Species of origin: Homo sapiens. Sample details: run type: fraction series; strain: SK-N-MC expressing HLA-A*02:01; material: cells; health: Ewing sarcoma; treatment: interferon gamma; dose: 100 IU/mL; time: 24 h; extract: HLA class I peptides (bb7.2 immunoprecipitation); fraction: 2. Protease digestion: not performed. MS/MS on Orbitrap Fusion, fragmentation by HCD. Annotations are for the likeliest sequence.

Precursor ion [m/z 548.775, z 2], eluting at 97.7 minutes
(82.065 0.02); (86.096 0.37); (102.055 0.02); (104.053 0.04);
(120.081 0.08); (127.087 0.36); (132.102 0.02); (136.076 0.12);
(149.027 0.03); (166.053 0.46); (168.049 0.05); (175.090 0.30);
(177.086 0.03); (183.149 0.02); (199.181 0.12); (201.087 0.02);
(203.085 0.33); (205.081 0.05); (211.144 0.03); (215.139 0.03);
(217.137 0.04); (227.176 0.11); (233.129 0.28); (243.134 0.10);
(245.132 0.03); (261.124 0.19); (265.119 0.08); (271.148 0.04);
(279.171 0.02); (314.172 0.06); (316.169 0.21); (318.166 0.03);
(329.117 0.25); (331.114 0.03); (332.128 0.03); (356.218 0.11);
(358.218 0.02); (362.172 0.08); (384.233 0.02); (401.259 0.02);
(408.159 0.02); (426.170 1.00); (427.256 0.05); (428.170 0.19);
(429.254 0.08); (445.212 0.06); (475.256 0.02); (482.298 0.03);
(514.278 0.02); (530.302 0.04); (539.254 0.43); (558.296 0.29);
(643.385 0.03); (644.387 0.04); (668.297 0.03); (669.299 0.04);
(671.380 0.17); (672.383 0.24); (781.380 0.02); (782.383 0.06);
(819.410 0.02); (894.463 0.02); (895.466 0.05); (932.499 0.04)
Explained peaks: 166.053 is y1 +M(+15.99), 329.117 is y2 +Y, 426.170 is y3 +P, 539.254 is y4 +I, 668.297 is y5 +E, 781.380 is y6 +L, 894.463 is y7 +L, 203.085 is b2 +AM, 316.169 is b3 +L, 429.254 is b4 +L, 558.296 is b5 +E, 671.380 is b6 +I, 265.119 is y2-CH4SO, 362.172 is y3-CH4SO, 408.159 is y3-H2O, 475.256 is y4-CH4SO, 175.090 is a2, 401.259 is a4, 530.302 is a5, 643.385 is a6, 183.149 is IP-CO internal, 199.181 is LL-CO internal, 211.144 is IP internal, 215.139 is LE-CO internal, 217.137 is ML-CO internal, 227.176 is LL internal, 233.129 is PY-CO internal, 243.134 is LE internal, 245.132 is ML internal, 261.124 is PY internal, 356.218 is LLE internal, 358.218 is MLL internal, 86.096 is imm. L/I, 102.055 is imm. E, 104.053 is imm. M, 136.076 is imm. Y
Candidates, best first: {"AMLLEIPYM(+15.99)": "99%"}
Theoretical neutral mass: 1095.5344 Da | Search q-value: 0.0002 | Residues the ladder does not order: A1-M2